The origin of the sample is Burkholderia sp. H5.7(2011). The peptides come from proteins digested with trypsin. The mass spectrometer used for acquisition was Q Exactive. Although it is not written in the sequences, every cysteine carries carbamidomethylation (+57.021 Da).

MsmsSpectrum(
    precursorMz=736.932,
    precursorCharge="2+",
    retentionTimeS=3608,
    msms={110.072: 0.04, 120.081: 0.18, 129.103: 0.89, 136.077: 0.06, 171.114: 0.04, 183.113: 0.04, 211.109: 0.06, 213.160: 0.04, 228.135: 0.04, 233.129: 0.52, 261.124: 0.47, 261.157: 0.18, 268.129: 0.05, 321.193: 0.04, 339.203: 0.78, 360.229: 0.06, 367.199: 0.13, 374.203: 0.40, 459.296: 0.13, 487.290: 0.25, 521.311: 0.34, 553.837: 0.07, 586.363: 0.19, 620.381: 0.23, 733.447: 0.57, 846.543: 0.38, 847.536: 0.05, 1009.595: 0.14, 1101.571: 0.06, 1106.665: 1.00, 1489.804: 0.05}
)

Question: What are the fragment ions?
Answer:
261.157	y2 +NK
521.311	y4 +FL
620.381	y5 +V
846.543	y7 +II
1009.595	y8 +Y
1106.665	y9 +P
553.837	y9(2+)
211.109	b2 +(pyro)-QV
268.129	b3 +G
367.199	b4 +V
129.103	y1-H2O
183.113	a2
339.203	a4
213.160	int IV
228.135	int LN
233.129	int PY-CO
261.124	int PY
360.229	int IVF
487.290	int PYII
586.363	int PYIIV
120.081	imm(F)
136.077	imm(Y)

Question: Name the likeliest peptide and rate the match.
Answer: (pyro)-QVGVPYIIVFLNK (confidence 0.99)

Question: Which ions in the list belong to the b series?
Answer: b2, b3 and b4.